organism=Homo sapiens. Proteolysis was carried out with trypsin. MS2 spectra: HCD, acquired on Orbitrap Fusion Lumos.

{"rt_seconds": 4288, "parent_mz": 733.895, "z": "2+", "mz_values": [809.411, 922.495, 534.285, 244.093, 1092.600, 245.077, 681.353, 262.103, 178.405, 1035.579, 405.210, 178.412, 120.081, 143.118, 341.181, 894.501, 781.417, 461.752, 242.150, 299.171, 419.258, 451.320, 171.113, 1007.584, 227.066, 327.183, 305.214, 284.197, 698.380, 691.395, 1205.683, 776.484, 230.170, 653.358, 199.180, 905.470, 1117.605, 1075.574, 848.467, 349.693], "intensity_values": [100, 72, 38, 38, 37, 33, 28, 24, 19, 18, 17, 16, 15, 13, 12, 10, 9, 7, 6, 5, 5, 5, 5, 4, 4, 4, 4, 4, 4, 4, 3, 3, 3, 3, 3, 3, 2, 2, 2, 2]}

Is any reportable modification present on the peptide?
Yes, modified as follows: a TMTpro tag on the N-terminus.

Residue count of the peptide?
Residue count: 10.

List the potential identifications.
(tmtpro)-NDFQLIGIQD - confident

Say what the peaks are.
262.103 = y2, 419.258 = b1, 534.285 = b2, 681.353 = b3, 809.411 = b4, 922.495 = b5, 1035.579 = b6, 1092.600 = b7, 1205.683 = b8, 244.093 = y2-H2O, 245.077 = y2-NH3, 905.470 = b5-NH3, 1075.574 = b7-NH3, 653.358 = a3, 781.417 = a4, 894.501 = a5, 1007.584 = a6, 143.118 = internal IG-CO, 171.113 = internal IG, 242.150 = internal QL, 284.197 = internal LIG, 299.171 = internal GIQ, 120.081 = immonium F, 305.214 = whole tag

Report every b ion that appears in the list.
b1, b2, b3, b4, b5, b6, b7 and b8.